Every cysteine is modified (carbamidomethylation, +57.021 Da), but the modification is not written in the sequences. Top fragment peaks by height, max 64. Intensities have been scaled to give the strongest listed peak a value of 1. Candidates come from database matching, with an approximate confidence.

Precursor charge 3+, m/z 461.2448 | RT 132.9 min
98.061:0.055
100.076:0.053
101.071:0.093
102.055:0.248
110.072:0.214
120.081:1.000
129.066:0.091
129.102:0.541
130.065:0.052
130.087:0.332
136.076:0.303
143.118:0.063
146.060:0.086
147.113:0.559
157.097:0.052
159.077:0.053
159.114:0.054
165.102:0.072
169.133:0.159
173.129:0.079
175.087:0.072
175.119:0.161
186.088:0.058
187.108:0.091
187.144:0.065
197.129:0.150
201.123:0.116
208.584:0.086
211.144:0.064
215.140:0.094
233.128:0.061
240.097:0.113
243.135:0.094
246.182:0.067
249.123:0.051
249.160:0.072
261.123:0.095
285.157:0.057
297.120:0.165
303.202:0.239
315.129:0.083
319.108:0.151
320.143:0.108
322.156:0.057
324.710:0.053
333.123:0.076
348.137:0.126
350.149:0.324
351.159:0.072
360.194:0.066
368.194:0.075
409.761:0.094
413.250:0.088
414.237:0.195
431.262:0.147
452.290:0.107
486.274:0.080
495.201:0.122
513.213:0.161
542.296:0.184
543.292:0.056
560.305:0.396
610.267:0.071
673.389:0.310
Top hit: FW[Oxidation]YPVIEQGVK
Reliability: medium, 75%
Fragment ions: immonium Q = 101.071, immonium E = 102.055, immonium F = 120.081, y1-H2O = 129.102, y1-NH3 = 130.087, immonium Y = 136.076, y1 = 147.113, internal GV = 157.097, internal PV-CO = 169.133, internal QG = 186.088, internal PV = 197.129, internal IE-CO = 215.140, internal YP-CO = 233.128, internal IE = 243.135, y2 = 246.182, internal YP = 261.123, internal QGV = 285.157, internal EQG-H2O = 297.120, y3 = 303.202, internal EQG = 315.129, a2 = 322.156, b2 = 350.149, internal YPV = 360.194, y4-H2O = 413.250, y4-NH3 = 414.237, y4 = 431.262, b3-H2O = 495.201, b3 = 513.213, y5-H2O = 542.296, y5 = 560.305, b4 = 610.267, y6 = 673.389

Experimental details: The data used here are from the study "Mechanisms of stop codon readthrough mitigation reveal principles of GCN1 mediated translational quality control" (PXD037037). Organisms in this study: Caenorhabditis elegans and Homo sapiens. The digestion used trypsin. The fragmentation method was HCD, and the measurements were made on Q Exactive HF.